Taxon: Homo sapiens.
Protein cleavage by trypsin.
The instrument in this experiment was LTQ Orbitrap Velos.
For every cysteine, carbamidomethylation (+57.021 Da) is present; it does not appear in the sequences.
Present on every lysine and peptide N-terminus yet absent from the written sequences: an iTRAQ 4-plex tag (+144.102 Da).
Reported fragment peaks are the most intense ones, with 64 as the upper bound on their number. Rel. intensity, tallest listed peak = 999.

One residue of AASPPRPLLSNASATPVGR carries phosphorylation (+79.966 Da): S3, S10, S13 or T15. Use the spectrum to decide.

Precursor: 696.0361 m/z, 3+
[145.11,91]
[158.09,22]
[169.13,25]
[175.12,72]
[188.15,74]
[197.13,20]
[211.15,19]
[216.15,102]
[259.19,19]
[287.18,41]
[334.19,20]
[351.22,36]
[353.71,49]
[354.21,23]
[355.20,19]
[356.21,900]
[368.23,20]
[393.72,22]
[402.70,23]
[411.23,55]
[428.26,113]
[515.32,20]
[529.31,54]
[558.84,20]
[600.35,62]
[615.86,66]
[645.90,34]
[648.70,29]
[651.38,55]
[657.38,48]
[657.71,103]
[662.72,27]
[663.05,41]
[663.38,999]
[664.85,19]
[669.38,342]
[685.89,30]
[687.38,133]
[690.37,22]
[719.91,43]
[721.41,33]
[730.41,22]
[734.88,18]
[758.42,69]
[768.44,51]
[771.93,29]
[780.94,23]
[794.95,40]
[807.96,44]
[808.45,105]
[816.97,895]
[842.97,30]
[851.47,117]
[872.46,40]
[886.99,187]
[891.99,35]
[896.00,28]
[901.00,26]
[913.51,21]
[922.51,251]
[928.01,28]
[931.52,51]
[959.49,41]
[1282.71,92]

A modification at S3 accounts for y15(2+) at 768.44, y16(2+) at 816.97 and y13 at 1282.71, whereas one at S10 does not. ion(s): y7 at 687.38, y16(2+) at 816.97 and y13 at 1282.71 | fits: S3 | does not fit: S13. A fit to y7 at 687.38, y16(2+) at 816.97 and y13 at 1282.71 is obtained with S3 and not with T15. AAS[Phospho]PPRPLLSNASATPVGR, with S3 as the site.

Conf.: confident, 99%
Peak identities: [(145.11, "intact tag"), (158.09, "y1-17"), (169.13, "int PV-28"), (175.12, "y1"), (188.15, "a1"), (197.13, "int PV"), (211.15, "int PL"), (216.15, "b1"), (259.19, "a2"), (287.18, "b2"), (351.22, "int PPR"), (353.71, "b6-98(2+)"), (354.21, "b6-98(2+) M+1"), (355.20, "int TPVG"), (356.21, "b3-98"), (402.70, "b6(2+)"), (411.23, "y4-17"), (428.26, "y4"), (515.32, "b9-98(2+)"), (529.31, "y5"), (558.84, "b10-98(2+)"), (600.35, "y6"), (615.86, "b11-98(2+)"), (651.38, "b12-98(2+)"), (663.38, "precursor-98(3+)"), (664.85, "b11(2+)"), (687.38, "y7"), (690.37, "precursor-17(3+)"), (719.91, "y14(2+)"), (730.41, "b14-98(2+)"), (734.88, "b13-18(2+)"), (758.42, "y8"), (768.44, "y15(2+)"), (780.94, "b15-98(2+)"), (807.96, "y16-18(2+)"), (808.45, "y16-17(2+)"), (816.97, "y16(2+)"), (851.47, "y17-98(2+)"), (872.46, "y9"), (886.99, "y18-98(2+)"), (959.49, "y10"), (1282.71, "y13")]